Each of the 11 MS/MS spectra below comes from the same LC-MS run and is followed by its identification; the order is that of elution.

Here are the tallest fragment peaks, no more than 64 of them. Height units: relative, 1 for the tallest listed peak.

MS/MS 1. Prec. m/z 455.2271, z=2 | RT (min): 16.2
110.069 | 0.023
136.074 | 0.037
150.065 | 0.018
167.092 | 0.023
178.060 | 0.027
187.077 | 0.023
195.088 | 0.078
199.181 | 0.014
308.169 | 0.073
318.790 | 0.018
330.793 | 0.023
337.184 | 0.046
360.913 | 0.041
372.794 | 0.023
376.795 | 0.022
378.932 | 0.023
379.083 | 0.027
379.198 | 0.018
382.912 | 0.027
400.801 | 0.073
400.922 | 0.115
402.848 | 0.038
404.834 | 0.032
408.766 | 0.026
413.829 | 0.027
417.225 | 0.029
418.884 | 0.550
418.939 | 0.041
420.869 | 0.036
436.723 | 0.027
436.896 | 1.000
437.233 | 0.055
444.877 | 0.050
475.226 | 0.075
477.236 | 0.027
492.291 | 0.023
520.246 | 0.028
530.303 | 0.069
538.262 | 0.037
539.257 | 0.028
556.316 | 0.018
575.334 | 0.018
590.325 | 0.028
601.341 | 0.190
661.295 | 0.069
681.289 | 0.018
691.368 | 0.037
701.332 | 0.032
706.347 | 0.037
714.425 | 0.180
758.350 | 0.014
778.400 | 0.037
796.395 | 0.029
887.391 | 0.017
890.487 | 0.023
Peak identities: 477.236 y4 | 590.325 y5 | 691.368 y6 | 778.400 y7 | 520.246 b5 | 337.184 y6-H2O(2+)
Candidates:
1) MSTLSTNR 0.90

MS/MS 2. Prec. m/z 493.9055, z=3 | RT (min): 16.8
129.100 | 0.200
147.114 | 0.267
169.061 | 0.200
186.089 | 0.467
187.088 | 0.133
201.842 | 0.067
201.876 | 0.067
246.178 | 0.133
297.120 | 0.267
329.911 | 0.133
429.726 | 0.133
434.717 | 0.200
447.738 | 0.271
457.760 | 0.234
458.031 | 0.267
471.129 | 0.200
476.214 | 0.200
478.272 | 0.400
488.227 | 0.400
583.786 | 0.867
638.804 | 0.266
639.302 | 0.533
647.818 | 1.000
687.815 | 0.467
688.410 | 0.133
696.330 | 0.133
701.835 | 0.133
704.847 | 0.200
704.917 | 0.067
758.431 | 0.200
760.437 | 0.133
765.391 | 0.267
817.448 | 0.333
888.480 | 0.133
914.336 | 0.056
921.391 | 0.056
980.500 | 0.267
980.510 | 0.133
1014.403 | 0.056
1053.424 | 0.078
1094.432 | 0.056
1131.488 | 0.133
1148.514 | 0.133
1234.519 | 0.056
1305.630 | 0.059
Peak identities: 147.114 y1 | 246.178 y2 | 765.391 y6 | 980.500 y8 | 583.786 y10(2+) | 647.818 y11(2+) | 704.847 y12(2+) | 186.089 b2 | 1234.519 b11 | 638.804 y11-H2O(2+) | 639.302 y11-NH3(2+) | 696.330 y12-NH3(2+) | 169.061 b2-NH3 | 297.120 b3-NH3 | 488.227 precursor-NH3(3+)
Candidates:
1) ANQGESKEENFVK 0.99

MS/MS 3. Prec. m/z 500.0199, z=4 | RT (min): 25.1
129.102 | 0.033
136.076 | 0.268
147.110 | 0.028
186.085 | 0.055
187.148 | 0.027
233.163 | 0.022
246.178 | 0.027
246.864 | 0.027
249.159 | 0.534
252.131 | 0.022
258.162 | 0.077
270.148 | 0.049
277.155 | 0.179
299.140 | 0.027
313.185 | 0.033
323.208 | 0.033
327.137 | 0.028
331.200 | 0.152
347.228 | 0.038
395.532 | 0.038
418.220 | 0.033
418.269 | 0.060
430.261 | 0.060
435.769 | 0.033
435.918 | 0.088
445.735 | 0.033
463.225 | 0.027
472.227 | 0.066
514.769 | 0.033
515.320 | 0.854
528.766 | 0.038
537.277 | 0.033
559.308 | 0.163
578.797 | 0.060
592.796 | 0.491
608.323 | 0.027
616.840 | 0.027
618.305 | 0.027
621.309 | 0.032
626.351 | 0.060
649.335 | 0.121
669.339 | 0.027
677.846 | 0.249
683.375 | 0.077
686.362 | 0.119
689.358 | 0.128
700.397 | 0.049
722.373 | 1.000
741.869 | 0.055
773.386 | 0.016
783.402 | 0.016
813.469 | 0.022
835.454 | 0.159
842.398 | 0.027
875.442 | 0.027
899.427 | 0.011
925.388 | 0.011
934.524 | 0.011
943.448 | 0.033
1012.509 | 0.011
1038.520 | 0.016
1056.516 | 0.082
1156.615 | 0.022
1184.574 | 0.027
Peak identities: 147.110 y1 | 246.178 y2 | 347.228 y3 | 418.269 y4 | 515.320 y5 | 258.162 y5(2+) | 700.397 y7 | 813.469 y8 | 327.137 b2 | 842.398 b6 | 943.448 b7 | 472.227 b7(2+) | 1056.516 b8 | 528.766 b8(2+) | 1184.574 b9 | 592.796 b9(2+) | 395.532 b9(3+) | 649.335 b10(2+) | 677.846 b11(2+) | 741.869 b12(2+) | 129.102 y1-H2O | 249.159 y5-H2O(2+) | 626.351 y6-NH3 | 313.185 y6-H2O(2+) | 683.375 y7-NH3 | 463.225 b7-H2O(2+) | 1038.520 b8-H2O | 669.339 b11-NH3(2+) | 299.140 a2 | 186.085 int. GQ | 277.155 int. YL | 136.076 imm Y
Candidates:
1) YYLHQHTIQLGQPATVK 0.99

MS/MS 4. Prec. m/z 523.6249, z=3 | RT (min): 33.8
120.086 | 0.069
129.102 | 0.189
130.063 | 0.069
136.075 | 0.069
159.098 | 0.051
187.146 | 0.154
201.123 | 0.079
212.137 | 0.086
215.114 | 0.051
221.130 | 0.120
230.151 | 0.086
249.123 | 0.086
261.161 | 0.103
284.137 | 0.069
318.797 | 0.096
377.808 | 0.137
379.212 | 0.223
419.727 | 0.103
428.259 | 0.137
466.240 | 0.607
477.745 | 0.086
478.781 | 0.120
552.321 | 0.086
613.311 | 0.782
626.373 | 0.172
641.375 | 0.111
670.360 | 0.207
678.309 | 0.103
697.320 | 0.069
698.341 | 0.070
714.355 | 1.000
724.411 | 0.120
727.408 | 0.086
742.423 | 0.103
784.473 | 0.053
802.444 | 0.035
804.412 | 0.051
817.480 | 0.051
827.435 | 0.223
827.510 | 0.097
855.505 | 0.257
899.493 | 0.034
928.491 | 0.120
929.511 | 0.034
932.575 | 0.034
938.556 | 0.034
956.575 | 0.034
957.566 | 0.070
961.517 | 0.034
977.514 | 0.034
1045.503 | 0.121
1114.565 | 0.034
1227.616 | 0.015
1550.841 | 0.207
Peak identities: 379.212 y3 | 466.240 y4 | 613.311 y5 | 714.355 y6 | 827.435 y7 | 928.491 y8 | 1114.565 y9 | 670.360 y11(2+) | 230.151 b2 | 641.375 b5 | 742.423 b6 | 855.505 b7 | 428.259 b7(2+) | 478.781 b8(2+) | 552.321 b9(2+) | 215.114 y2-NH3 | 697.320 y6-NH3 | 212.137 b2-H2O | 724.411 b6-H2O | 938.556 b8-H2O | 827.510 a7 | 221.130 int. TF-CO | 249.123 int. TF | 284.137 int. PW
Candidates:
1) TKKPWTLTFSFGR 0.98

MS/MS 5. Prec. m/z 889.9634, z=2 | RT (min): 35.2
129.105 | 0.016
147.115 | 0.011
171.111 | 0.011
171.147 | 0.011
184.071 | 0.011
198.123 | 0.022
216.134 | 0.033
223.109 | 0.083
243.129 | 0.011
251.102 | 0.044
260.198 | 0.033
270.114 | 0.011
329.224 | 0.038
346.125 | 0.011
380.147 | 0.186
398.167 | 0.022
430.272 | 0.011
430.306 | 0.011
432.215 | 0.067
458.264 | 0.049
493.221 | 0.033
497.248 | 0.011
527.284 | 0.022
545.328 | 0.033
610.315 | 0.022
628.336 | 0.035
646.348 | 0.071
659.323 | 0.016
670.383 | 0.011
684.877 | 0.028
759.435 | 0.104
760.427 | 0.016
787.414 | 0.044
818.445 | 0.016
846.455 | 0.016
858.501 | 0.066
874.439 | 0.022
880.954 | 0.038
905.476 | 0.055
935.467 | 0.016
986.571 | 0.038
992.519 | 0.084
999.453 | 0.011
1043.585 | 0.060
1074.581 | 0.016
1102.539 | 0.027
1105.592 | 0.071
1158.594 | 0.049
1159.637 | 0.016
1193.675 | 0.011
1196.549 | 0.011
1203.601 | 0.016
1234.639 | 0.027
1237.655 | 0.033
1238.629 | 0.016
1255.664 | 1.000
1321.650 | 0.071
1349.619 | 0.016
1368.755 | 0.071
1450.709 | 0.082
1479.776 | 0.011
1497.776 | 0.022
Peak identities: 147.115 y1 | 260.198 y2 | 430.306 y4 | 545.328 y5 | 818.445 y7 | 905.476 y8 | 992.519 y9 | 1105.592 y10 | 1234.639 y11 | 1321.650 y12 | 1450.709 y13 | 846.455 y15(2+) | 216.134 b2 | 329.224 b3 | 458.264 b4 | 787.414 b7 | 874.439 b8 | 1074.581 b10 | 1349.619 b12 | 198.123 b2-H2O | 527.284 b5-H2O | 880.954 precursor-H2O(2+) | 346.125 int. ESE
Candidates:
1) SKIESELSSIC(cam)DGILK 0.99

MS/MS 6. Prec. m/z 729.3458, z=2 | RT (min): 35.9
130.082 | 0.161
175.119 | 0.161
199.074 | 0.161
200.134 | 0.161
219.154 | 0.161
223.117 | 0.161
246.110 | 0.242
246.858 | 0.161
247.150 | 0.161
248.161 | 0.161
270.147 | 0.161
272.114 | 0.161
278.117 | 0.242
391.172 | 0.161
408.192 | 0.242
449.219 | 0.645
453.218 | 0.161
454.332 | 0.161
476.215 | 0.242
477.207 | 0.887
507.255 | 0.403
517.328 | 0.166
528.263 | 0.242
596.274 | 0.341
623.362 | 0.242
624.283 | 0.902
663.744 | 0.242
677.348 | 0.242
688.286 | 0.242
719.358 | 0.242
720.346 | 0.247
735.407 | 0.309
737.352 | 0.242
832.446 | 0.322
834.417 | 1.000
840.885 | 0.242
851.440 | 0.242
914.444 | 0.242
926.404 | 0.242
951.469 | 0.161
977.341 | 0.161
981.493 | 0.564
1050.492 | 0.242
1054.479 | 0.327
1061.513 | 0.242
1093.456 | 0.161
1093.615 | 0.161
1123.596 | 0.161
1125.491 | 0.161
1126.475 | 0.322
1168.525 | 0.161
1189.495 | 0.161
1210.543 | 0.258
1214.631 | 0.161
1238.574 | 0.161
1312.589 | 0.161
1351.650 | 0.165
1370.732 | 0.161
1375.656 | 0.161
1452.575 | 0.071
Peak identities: 248.161 y2 | 408.192 y3 | 507.255 y4 | 834.417 y7 | 981.493 y8 | 477.207 b4 | 624.283 b5 | 476.215 b8(2+) | 1050.492 b9 | 1210.543 b10 | 391.172 y3-NH3 | 719.358 y6-H2O | 720.346 precursor-H2O(2+)
Candidates:
1) (pyro)-QLDHFPMVVC(cam)TK 0.90

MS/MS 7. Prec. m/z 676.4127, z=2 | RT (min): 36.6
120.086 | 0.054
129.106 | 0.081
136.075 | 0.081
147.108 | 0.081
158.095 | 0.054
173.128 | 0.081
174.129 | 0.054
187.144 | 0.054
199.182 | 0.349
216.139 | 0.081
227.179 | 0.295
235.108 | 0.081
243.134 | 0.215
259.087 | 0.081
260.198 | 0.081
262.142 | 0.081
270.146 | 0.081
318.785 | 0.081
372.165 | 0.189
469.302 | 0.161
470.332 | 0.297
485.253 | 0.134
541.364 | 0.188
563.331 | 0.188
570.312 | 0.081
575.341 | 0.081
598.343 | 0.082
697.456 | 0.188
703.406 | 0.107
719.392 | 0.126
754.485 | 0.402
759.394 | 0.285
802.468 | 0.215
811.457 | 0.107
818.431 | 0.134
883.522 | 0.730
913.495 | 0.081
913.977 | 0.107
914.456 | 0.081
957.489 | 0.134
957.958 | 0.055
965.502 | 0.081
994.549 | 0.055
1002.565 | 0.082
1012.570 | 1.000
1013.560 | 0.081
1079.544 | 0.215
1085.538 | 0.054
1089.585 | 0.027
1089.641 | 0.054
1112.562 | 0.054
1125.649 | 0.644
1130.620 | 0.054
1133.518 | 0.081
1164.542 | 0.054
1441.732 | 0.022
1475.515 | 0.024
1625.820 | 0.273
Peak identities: 260.198 y2 | 470.332 y4 | 541.364 y5 | 697.456 y7 | 754.485 y8 | 883.522 y9 | 1012.570 y10 | 1125.649 y11 | 563.331 y11(2+) | 227.179 b2 | 469.302 b4 | 598.343 b5 | 811.457 b8 | 994.549 y10-H2O | 199.182 a2 | 243.134 int. IE
Candidates:
1) LIIEEGGVAPLLK 0.99

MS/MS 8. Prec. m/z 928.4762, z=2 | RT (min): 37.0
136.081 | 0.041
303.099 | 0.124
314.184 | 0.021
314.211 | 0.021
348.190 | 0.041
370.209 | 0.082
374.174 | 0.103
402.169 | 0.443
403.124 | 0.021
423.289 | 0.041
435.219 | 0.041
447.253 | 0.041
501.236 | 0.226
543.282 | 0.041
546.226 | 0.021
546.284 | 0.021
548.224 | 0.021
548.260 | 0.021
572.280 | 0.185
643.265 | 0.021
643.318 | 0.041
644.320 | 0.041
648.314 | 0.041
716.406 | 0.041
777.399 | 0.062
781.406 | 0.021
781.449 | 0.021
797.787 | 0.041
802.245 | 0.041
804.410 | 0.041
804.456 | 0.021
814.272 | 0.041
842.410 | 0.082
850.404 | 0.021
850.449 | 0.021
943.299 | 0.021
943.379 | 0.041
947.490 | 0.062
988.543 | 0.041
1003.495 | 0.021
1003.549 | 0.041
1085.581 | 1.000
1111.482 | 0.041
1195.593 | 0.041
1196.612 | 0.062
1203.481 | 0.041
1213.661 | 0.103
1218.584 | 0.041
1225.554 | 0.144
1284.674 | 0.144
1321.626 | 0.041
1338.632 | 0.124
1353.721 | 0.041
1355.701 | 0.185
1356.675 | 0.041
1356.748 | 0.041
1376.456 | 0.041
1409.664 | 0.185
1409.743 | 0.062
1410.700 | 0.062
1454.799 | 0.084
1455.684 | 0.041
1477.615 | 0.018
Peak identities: 804.410 y8 | 988.543 y10 | 1085.581 y11 | 1213.661 y12 | 1284.674 y13 | 1355.701 y14 | 1454.799 y15 | 303.099 b2 | 402.169 b3 | 501.236 b4 | 572.280 b5 | 643.318 b6 | 1196.612 b12 | 850.404 b8-H2O | 374.174 a3 | 370.209 int. VAAQ
Candidates:
1) (ac)-MEVVAAQPAIGSITSDPK 0.99

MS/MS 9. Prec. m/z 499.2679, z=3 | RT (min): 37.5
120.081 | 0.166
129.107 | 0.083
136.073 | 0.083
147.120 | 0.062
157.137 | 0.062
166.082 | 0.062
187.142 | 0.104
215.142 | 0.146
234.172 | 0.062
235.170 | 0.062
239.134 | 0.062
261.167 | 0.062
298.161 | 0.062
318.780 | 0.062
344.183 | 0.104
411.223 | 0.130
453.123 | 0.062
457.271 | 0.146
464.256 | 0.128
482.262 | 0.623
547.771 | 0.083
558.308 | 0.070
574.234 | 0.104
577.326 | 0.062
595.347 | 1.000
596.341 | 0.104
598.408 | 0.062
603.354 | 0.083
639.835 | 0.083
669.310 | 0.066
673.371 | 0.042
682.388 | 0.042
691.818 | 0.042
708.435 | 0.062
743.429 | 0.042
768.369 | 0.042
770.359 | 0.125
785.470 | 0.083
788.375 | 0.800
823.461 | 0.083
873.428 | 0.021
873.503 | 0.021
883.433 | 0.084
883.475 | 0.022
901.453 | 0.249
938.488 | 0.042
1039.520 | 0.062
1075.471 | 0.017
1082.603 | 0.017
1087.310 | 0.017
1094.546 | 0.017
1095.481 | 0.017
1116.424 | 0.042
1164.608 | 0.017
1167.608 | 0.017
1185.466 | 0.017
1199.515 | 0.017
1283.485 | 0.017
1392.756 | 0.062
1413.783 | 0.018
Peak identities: 411.223 y3 | 482.262 y4 | 595.347 y5 | 708.435 y6 | 823.461 y7 | 938.488 y8 | 1039.520 y9 | 215.142 b2 | 344.183 b3 | 457.271 b4 | 558.308 b5 | 788.375 b7 | 901.453 b8 | 464.256 y4-H2O | 577.326 y5-H2O | 770.359 b7-H2O | 883.433 b8-H2O | 187.142 a2
Candidates:
1) TLEITDDILATYK 0.99

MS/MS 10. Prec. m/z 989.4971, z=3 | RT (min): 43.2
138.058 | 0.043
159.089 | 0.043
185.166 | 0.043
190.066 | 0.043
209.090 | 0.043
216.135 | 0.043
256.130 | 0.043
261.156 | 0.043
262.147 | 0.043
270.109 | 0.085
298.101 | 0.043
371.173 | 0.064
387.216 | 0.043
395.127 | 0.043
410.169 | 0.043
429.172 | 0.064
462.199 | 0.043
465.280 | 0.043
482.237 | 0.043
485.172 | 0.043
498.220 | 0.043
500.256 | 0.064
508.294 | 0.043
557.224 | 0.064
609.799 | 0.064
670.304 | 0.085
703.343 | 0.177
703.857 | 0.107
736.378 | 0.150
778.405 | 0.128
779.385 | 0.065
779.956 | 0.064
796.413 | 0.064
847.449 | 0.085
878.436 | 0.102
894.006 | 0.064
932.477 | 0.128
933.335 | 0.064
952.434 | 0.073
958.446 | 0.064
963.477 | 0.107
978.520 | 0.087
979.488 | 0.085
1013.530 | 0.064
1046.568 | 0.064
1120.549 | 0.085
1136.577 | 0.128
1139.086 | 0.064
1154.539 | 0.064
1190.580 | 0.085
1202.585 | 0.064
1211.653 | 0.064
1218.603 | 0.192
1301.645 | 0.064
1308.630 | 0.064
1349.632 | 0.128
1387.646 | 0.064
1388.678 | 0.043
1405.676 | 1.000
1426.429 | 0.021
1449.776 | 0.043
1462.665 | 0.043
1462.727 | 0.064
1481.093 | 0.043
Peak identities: 736.378 y7 | 978.520 y9 | 1136.577 y11 | 1308.630 y13 | 1405.676 y14 | 703.343 y14(2+) | 261.156 b2 | 778.405 b6 | 963.477 b8 | 1218.603 b11 | 1349.632 b12 | 1462.727 b13 | 1387.646 y14-H2O | 1388.678 y14-NH3 | 256.130 int. PSA | 270.109 int. PGD | 371.173 int. PC(cam)L | 500.256 int. PSAML | 557.224 int. PGDSAE
Candidates:
1) LFPC(cam)LFGQPSAMLVPGDSAELSSSQSLK 0.90

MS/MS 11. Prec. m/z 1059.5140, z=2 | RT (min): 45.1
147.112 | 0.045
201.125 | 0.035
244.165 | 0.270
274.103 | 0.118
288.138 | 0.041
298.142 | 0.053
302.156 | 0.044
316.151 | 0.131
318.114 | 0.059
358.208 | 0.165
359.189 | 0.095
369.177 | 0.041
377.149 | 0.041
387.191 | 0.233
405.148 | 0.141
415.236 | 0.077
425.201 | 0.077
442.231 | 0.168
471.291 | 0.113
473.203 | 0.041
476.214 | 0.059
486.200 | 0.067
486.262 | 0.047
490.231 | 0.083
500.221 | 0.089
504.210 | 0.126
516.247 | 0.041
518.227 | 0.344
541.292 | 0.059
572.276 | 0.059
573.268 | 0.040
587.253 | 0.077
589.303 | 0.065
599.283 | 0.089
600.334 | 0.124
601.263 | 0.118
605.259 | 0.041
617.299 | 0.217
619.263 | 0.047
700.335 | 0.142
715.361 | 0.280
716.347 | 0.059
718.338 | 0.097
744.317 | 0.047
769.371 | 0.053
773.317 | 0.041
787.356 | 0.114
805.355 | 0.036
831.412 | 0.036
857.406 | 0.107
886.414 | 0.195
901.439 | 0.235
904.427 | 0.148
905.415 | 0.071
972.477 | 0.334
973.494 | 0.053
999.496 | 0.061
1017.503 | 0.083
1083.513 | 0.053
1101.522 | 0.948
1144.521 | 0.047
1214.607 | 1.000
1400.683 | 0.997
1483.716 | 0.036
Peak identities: 147.112 y1 | 244.165 y2 | 358.208 y3 | 471.291 y4 | 600.334 y5 | 715.361 y6 | 901.439 y7 | 972.477 y8 | 1101.522 y9 | 1214.607 y10 | 1400.683 y11 | 201.125 b2 | 316.151 b3 | 387.191 b4 | 518.227 b5 | 617.299 b6 | 718.338 b7 | 904.427 b8 | 1017.503 b9 | 1083.513 y9-H2O | 1483.716 y12-H2O | 857.406 y14-H2O(2+) | 298.142 b3-H2O | 369.177 b4-H2O | 500.221 b5-H2O | 599.283 b6-H2O | 700.335 b7-H2O | 886.414 b8-H2O | 999.496 b9-H2O | 359.189 a4 | 490.231 a5 | 589.303 a6 | 274.103 int. SDA
Candidates:
1) LSDAMVTWIEAWDELNPK 0.99

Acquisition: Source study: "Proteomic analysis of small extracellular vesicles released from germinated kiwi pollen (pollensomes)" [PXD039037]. organism=Actinidia chinensis. The sample: material: extracellular vesicles from pollen; treatment: germinated pollen; medium: germination medium (10% sucrose, boric acid, calcium nitrate). Digest: trypsin. Note that the instrument was TripleTOF 6600.